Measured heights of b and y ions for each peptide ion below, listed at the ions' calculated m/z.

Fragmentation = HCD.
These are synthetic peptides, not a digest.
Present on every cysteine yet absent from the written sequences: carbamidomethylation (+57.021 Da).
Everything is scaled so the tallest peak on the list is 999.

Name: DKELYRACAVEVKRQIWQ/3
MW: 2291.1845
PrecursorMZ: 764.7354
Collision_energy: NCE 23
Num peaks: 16
147.0764 999 y1
244.1292 218 b2
333.1557 407 y2
373.1718 143 b3
479.2851 226 y7++
603.8004 279 b10++
668.3217 201 b11++
717.8559 169 b12++
730.3995 176 y5
781.9034 119 b13++
903.9752 150 y14++
960.5173 298 y15++
980.5253 766 b16++
1025.0386 568 y16++
1073.5649 619 b17++
1086.6055 159 y8

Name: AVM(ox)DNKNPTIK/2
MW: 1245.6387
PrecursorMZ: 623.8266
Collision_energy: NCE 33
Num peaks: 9
147.1128 999 y1
171.1128 513 b2
260.1969 561 y2
458.2973 618 y4
538.7739 633 y9++
572.3402 344 y5
789.3560 789 b7
929.5051 369 y8
1076.5405 487 y9

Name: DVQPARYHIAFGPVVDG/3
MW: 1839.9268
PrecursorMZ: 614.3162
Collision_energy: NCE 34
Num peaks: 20
191.0663 999 y2
215.1026 445 b2
290.1347 130 y3
343.1612 111 b3
484.2408 713 b8++
486.2558 15 y5
540.7829 472 b9++
576.3015 557 b10++
649.8356 208 b11++
667.3522 22 b6
678.3464 974 b12++
726.8727 140 b13++
776.4070 242 b14++
825.9412 9 b15++
830.4155 30 b7
967.4744 126 b8
1080.5585 74 b9
1151.5956 67 b10
1298.6641 14 b11
1355.6855 12 b12

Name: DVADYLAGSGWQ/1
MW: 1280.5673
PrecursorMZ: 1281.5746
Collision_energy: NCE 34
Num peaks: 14
147.0764 427 y1
215.1026 594 b2
286.1397 460 b3
333.1557 420 y2
390.1772 80 y3
401.1667 999 b4
534.2307 156 y5
564.2300 402 b5
605.2678 97 y6
677.3141 239 b6
718.3519 48 y7
748.3512 100 b7
805.3727 29 b8
892.4047 19 b9

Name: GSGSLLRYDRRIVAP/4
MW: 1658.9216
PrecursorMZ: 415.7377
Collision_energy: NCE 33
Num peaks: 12
116.0706 197 y1
145.0608 75 b2
187.1077 58 y2
356.2348 195 y6++
420.2508 16 y10+++
457.9455 56 y11+++
486.9562 255 y12+++
495.2800 24 y8++
505.9633 999 y13+++
534.9740 149 y14+++
629.8726 20 y10++
686.4146 28 y11++